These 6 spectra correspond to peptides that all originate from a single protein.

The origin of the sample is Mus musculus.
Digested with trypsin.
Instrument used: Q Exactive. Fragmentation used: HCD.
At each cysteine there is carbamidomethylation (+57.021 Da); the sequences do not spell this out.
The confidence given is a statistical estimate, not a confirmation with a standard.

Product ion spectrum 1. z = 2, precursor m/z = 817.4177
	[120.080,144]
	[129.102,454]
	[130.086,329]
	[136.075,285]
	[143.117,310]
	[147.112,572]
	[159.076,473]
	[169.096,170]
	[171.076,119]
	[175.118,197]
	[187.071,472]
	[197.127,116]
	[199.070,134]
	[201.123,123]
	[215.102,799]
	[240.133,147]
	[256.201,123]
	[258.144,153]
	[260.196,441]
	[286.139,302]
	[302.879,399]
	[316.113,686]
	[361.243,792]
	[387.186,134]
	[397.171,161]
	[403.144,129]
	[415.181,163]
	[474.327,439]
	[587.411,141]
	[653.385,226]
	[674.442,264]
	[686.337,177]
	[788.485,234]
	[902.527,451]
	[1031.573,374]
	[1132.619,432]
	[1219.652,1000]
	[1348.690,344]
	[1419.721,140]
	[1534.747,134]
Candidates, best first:
1) VN(+0.98)AESTENNSLLTIK	98%
Fragment matches: 147.112 (y1+), 260.196 (y2+), 361.243 (y3+), 474.327 (y4+), 587.411 (y5+), 674.442 (y6+), 788.485 (y7+), 902.527 (y8+), 1031.573 (y9+), 1132.619 (y10+), 1219.652 (y11+), 1348.690 (y12+), 1419.721 (y13+), 1534.747 (y14+), 215.102 (b2+), 286.139 (b3+), 415.181 (b4+), 129.102 (y1-H2O+), 130.086 (y1-NH3+), 397.171 (b4-H2O+), 258.144 (a3+), 387.186 (a4+), 159.076 (int. N(+0.98)A-CO), 187.071 (int. N(+0.98)A), 201.123 (int. SL), 316.113 (int. N(+0.98)AE), 403.144 (int. N(+0.98)AES)

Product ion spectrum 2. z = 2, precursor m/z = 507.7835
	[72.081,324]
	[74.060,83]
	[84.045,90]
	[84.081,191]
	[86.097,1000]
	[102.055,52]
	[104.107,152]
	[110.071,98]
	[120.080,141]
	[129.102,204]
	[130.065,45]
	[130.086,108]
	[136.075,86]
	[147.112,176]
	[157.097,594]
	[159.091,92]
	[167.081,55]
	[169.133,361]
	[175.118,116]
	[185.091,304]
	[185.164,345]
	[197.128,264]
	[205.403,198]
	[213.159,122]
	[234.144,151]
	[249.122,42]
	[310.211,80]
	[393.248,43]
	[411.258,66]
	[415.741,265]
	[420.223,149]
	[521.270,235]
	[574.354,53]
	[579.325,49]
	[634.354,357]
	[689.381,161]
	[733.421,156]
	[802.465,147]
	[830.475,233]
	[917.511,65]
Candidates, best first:
1) PSPVITWSK	99%
Fragment matches: 147.112 (y1+), 234.144 (y2+), 420.223 (y3+), 521.270 (y4+), 634.354 (y5+), 733.421 (y6+), 830.475 (y7+), 415.741 (y7++), 917.511 (y8+), 185.091 (b2+), 129.102 (y1-H2O+), 130.086 (y1-NH3+), 167.081 (b2-H2O+), 157.097 (a2+), 169.133 (int. PV-CO), 185.164 (int. VI-CO), 197.128 (int. PV), 213.159 (int. VI), 310.211 (int. PVI), 411.258 (int. PVIT), 72.081 (Imm-V), 74.060 (Imm-T), 84.081 (Imm-K-NH3), 86.097 (Imm-L/I), 159.091 (Imm-W)

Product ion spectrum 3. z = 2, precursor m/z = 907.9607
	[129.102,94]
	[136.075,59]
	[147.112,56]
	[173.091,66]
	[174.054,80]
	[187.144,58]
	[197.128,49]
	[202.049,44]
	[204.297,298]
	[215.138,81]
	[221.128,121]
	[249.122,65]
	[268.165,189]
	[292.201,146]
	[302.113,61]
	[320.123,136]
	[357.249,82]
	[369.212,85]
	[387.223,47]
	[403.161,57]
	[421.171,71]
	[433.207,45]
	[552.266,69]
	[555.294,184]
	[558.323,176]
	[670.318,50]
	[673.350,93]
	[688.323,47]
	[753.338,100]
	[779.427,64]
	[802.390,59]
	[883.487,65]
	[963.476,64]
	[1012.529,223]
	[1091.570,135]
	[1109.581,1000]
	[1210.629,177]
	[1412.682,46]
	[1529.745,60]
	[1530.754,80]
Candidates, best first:
1) ATLTW(+31.99)TPPLEDGGSPIK	90%
Fragment matches: 147.112 (y1+), 357.249 (y3+), 558.323 (y6+), 673.350 (y7+), 802.390 (y8+), 1012.529 (y10+), 1109.581 (y11+), 555.294 (y11++), 1210.629 (y12+), 1529.745 (y14+), 173.091 (b2+), 387.223 (b4+), 129.102 (y1-H2O+), 1091.570 (y11-H2O+), 268.165 (b3-H2O+), 369.212 (b4-H2O+), 688.323 (b6-H2O+), 187.144 (int. TL-CO), 197.128 (int. TL-H2O), 215.138 (int. TL), 302.113 (int. TW(+31.99)-H2O), 320.123 (int. TW(+31.99)), 403.161 (int. TW(+31.99)T-H2O), 421.171 (int. TW(+31.99)T), 433.207 (int. LTW(+31.99)), 552.266 (int. PPLED), 1530.754 (y14+ 13C)

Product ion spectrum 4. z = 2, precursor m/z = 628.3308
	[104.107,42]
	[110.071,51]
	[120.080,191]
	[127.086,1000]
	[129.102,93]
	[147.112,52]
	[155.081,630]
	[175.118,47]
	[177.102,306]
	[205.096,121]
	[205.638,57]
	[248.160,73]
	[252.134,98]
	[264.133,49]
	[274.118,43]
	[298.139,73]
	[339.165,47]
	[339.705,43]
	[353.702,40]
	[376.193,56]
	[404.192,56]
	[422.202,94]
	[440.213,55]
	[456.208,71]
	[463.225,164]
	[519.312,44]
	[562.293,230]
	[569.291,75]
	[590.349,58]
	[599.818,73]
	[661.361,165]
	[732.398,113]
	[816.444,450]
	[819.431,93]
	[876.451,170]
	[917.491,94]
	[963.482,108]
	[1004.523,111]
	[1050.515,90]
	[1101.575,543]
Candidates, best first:
1) GPPSTPEASAITK	99%
Fragment matches: 147.112 (y1+), 248.160 (y2+), 519.312 (y5+), 590.349 (y6+), 816.444 (y8+), 917.491 (y9+), 1004.523 (y10+), 1101.575 (y11+), 599.818 (y12++), 155.081 (b2+), 252.134 (b3+), 339.165 (b4+), 440.213 (b5+), 129.102 (y1-H2O+), 422.202 (b5-H2O+), 127.086 (a2+), 298.139 (int. PEA), 456.208 (int. PEASA), 569.291 (int. PEASAI)

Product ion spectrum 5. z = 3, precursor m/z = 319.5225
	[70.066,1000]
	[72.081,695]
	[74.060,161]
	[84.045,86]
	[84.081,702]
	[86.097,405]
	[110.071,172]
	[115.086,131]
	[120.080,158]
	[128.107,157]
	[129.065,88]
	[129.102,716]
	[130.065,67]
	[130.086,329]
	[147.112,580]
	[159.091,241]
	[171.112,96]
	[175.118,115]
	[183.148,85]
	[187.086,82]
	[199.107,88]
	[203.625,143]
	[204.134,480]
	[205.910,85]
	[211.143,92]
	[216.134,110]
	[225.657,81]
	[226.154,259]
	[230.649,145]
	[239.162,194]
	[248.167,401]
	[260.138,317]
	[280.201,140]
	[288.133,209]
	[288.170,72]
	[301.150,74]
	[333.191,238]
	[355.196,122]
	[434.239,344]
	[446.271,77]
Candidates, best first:
1) PKPTVTWK	85%
2) none of these	15%
Fragment matches: 147.112 (y1+), 74.060 (y1++), 333.191 (y2+), 434.239 (y3+), 226.154 (b2+), 129.102 (y1-H2O+), 130.086 (y1-NH3+), 203.625 (b4-H2O++), 171.112 (int. PT-CO), 199.107 (int. PT), 260.138 (int. TW-CO), 288.133 (int. TW), 70.066 (Imm-P), 72.081 (Imm-V), 84.081 (Imm-K-NH3), 159.091 (Imm-W)

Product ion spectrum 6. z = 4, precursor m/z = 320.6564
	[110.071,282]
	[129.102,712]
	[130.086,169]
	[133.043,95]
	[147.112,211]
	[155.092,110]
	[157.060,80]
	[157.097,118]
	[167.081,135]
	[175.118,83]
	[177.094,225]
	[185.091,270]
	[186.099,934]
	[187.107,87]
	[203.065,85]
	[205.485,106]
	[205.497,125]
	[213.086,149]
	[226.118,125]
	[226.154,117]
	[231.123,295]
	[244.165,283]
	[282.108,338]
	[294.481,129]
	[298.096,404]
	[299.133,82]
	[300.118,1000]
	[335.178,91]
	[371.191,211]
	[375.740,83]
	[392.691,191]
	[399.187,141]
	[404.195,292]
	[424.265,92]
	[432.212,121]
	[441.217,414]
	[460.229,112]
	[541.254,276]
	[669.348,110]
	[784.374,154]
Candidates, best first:
1) PSDVPDKHCPK	99%
Fragment matches: 147.112 (y1+), 244.165 (y2+), 404.195 (y3+), 541.254 (y4+), 669.348 (y5+), 335.178 (y5++), 784.374 (y6+), 392.691 (y6++), 441.217 (y7++), 294.481 (y7+++), 185.091 (b2+), 300.118 (b3+), 399.187 (b4+), 129.102 (y1-H2O+), 130.086 (y1-NH3+), 226.154 (y2-H2O+), 432.212 (y7-H2O++), 167.081 (b2-H2O+), 282.108 (b3-H2O+), 157.097 (a2+), 371.191 (a4+), 203.065 (int. SD), 213.086 (int. PD), 298.096 (int. HC), 110.071 (Imm-H), 133.043 (Imm-C(cam))

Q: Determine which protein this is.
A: Titin (Ttn, A2ASS6).